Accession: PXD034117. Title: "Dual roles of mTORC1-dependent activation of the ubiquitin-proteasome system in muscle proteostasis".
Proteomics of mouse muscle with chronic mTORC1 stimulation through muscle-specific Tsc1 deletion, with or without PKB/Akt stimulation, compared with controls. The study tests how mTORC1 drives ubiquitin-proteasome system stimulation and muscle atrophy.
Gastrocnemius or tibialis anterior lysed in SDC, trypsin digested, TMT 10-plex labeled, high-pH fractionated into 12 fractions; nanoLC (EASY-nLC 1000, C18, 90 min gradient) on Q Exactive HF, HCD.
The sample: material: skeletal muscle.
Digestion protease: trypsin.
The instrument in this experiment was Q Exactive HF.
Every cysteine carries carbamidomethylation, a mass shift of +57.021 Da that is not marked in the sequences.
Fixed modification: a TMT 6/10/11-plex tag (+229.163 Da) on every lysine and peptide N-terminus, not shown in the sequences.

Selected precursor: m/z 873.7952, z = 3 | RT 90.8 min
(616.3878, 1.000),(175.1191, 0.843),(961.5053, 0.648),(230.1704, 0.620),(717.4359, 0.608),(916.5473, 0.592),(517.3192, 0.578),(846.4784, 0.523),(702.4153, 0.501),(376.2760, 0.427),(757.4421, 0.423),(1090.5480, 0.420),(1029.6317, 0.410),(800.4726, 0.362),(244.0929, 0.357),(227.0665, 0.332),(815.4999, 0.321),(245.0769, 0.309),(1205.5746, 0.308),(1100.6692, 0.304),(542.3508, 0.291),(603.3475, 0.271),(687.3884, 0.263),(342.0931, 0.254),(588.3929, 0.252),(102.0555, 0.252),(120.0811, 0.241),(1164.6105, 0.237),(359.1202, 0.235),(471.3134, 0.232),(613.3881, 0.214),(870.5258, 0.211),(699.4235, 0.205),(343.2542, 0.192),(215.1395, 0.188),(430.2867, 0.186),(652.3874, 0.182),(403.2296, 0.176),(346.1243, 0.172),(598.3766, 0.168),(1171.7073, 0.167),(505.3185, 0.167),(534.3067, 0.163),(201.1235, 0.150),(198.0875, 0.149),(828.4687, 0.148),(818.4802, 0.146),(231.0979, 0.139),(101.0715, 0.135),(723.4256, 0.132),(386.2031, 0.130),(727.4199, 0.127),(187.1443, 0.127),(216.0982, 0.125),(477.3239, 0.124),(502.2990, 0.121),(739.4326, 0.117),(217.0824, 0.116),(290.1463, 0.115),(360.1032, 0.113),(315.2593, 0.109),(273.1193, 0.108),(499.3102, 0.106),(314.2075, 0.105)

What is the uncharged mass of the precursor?
Mass (neutral) 2618.364 Da, computed as (m/z − 1.00728) × 3.

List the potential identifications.
* LSSVTEDEDQDAALTIVTVLDR - firm

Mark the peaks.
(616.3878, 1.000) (b4),(175.1191, 0.843) (y1),(961.5053, 0.648) (b7),(230.1704, 0.620) (tag ion),(717.4359, 0.608) (b5),(916.5473, 0.592) (y8),(517.3192, 0.578) (b3),(846.4784, 0.523) (b6),(702.4153, 0.501) (y6),(376.2760, 0.427) (?),(757.4421, 0.423) (?),(1090.5480, 0.420) (b8),(1029.6317, 0.410) (y9),(800.4726, 0.362) (?),(244.0929, 0.357) (internal DQ),(227.0665, 0.332) (internal ED-H2O),(815.4999, 0.321) (y7),(245.0769, 0.309) (internal ED),(1205.5746, 0.308) (b9),(1100.6692, 0.304) (y10),(542.3508, 0.291) (?),(603.3475, 0.271) (y5),(687.3884, 0.263) (?),(342.0931, 0.254) (internal DED-H2O),(588.3929, 0.252) (a4),(102.0555, 0.252) (immonium E),(120.0811, 0.241) (?),(1164.6105, 0.237) (?),(359.1202, 0.235) (internal DQD),(471.3134, 0.232) (?),(613.3881, 0.214) (?),(870.5258, 0.211) (?),(699.4235, 0.205) (b5-H2O),(343.2542, 0.192) (b1),(215.1395, 0.188) (internal LT),(430.2867, 0.186) (b2),(652.3874, 0.182) (?),(403.2296, 0.176) (y3),(346.1243, 0.172) (internal TED),(598.3766, 0.168) (b4-H2O),(1171.7073, 0.167) (y11),(505.3185, 0.167) (?),(534.3067, 0.163) (?),(201.1235, 0.150) (internal VT),(198.0875, 0.149) (?),(828.4687, 0.148) (b6-H2O),(818.4802, 0.146) (a6),(231.0979, 0.139) (internal TE),(101.0715, 0.135) (immonium Q),(723.4256, 0.132) (?),(386.2031, 0.130) (y3-NH3),(727.4199, 0.127) (?),(187.1443, 0.127) (internal LT-CO),(216.0982, 0.125) (internal DQ-CO),(477.3239, 0.124) (?),(502.2990, 0.121) (y4),(739.4326, 0.117) (?),(217.0824, 0.116) (internal ED-CO),(290.1463, 0.115) (y2),(360.1032, 0.113) (internal DED),(315.2593, 0.109) (a1),(273.1193, 0.108) (y2-NH3),(499.3102, 0.106) (b3-H2O),(314.2075, 0.105) (internal TIV)

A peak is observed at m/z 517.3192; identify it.
The m/z 517.3192 peak is b3, meaning the first 3 residues (LSS), charge 1+.